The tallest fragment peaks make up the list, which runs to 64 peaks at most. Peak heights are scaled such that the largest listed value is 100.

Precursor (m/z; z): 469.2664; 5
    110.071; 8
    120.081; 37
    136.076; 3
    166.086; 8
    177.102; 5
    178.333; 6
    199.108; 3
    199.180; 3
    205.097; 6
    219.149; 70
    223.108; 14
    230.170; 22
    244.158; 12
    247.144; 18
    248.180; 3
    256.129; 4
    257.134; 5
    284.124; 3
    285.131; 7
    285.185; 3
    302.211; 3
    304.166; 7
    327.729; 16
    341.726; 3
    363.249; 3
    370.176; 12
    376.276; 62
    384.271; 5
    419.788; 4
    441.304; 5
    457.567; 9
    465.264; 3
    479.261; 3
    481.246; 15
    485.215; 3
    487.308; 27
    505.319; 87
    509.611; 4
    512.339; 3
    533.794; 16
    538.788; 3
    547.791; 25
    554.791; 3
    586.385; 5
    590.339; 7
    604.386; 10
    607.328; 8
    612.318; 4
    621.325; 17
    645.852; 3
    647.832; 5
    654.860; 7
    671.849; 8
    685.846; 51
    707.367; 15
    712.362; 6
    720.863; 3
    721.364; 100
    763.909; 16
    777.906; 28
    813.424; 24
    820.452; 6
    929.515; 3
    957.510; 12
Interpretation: FWK(+229.16)EHHFEAIALVEK(+229.16)
Estimated probability: 99%
Calculated mass: 2341.2989 Da
Precursor error: -1.4 ppm
Protein's organism: Homo sapiens
Neutral mass: 2341.296 Da
Marked peaks: 376.276 = y1, 505.319 = y2, 604.386 = y3, 820.452 = b4, 957.510 = b5, 479.261 = b5^2, 547.791 = b6^2, 621.325 = b7^2, 685.846 = b8^2, 457.567 = b8^3, 721.364 = b9^2, 481.246 = b9^3, 777.906 = b10^2, 813.424 = b11^2, 487.308 = y2-H2O, 244.158 = y2-H2O^2, 538.788 = b6-H2O^2, 612.318 = b7-H2O^2, 712.362 = b9-H2O^2, 929.515 = a5, 485.215 = internal HFEA, 110.071 = immonium H, 120.081 = immonium F, 230.170 = whole tag

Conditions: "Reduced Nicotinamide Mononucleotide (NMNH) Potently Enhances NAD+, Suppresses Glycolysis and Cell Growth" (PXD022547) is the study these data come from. Organism(s): Homo sapiens. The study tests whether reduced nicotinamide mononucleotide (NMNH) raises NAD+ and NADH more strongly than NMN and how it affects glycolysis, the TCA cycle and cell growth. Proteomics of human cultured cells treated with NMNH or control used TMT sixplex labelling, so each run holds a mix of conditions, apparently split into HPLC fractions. Sample conditions: material: cultured cells. Digest: trypsin. Acquisition details: instrument Orbitrap Fusion Lumos, fragmentation HCD.